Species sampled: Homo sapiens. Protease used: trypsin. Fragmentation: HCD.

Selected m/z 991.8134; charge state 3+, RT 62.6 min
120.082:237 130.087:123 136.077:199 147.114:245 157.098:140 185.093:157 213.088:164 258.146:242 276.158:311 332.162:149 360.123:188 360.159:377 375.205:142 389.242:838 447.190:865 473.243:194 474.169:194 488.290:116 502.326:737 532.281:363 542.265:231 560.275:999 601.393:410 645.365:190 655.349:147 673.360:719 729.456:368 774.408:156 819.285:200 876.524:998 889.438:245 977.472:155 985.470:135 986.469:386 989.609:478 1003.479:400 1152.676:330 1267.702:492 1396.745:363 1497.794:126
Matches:
1) SPFDIITDNPDM[+15.9949]NTEDYLFQVILEK (almost certain)
Share of listed intensity explained: 96%; Bonds covered: 20 of 24; Source protein: Protein kinase C zeta type (PRKCZ, Q05513); Taxon: Homo sapiens; Neutral mass: 2972.418 Da
Fragment ions: 560.275 = b5+, 876.524 = y7+, 447.190 = b4+, 389.242 = y3+, 502.326 = y4+, 673.360 = b6+, 1267.702 = y10+, 989.609 = y8+, 601.393 = y5+, 1003.479 = b9+, 360.159 = internal PFD, 729.456 = y6+, 532.281 = a5+, 1396.745 = y11+, 1152.676 = y9+, 276.158 = y2+, 889.438 = b8+, 147.114 = y1+, 258.146 = y2-H2O+, 120.082 = Imm-F, 542.265 = b5-H2O+, 136.077 = Imm-Y, 473.243 = internal PFDI, 474.169 = internal NPDM[+15.9949], 645.365 = a6+, 360.123 = internal PDM[+15.9949], 213.088 = internal PD, 185.093 = b2+, 774.408 = b7+, 977.472 = y16-NH3++, 332.162 = b3+, 655.349 = b6-H2O+, 375.205 = internal FQV, 157.098 = a2+, 985.470 = b9-H2O+, 1497.794 = y12+, 130.087 = y1-NH3+, 488.290 = internal LFQV